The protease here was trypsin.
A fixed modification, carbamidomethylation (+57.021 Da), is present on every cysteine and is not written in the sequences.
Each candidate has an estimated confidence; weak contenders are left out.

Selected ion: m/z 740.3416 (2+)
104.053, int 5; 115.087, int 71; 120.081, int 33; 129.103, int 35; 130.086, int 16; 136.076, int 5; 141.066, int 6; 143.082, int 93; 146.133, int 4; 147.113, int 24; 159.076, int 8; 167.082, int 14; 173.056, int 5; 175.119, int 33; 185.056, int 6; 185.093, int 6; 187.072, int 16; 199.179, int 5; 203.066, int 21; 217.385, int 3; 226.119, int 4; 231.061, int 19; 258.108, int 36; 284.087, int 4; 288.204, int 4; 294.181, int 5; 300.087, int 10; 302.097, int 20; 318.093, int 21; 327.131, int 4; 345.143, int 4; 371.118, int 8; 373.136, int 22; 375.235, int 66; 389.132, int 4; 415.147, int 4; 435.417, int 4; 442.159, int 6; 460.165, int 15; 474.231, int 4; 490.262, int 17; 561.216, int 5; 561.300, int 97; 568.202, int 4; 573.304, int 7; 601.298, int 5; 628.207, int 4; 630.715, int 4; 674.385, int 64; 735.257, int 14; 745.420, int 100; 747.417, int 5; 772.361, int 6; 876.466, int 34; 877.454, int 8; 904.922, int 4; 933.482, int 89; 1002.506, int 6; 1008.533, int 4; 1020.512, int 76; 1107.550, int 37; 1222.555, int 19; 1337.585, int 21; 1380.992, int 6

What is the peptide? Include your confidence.
1. AADDSSGMAIADSLR (confidence 99%)

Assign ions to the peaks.
104.053 immonium M; 115.087 a2; 143.082 b2; 159.076 int(AD-CO); 175.119 y1; 185.056 int(DS-H2O); 187.072 int(AD); 203.066 int(DS); 231.061 int(DD); 258.108 b3; 288.204 y2; 302.097 int(ADD); 318.093 int(DDS); 345.143 a4; 373.136 b4; 375.235 y3; 389.132 int(ADDS); 442.159 b5-H2O; 460.165 b5; 490.262 y4; 561.300 y5; 674.385 y6; 735.257 b8; 745.420 y7; 876.466 y8; 933.482 y9; 1002.506 y10-H2O; 1020.512 y10; 1107.550 y11; 1337.585 y13

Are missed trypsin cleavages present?
There are none.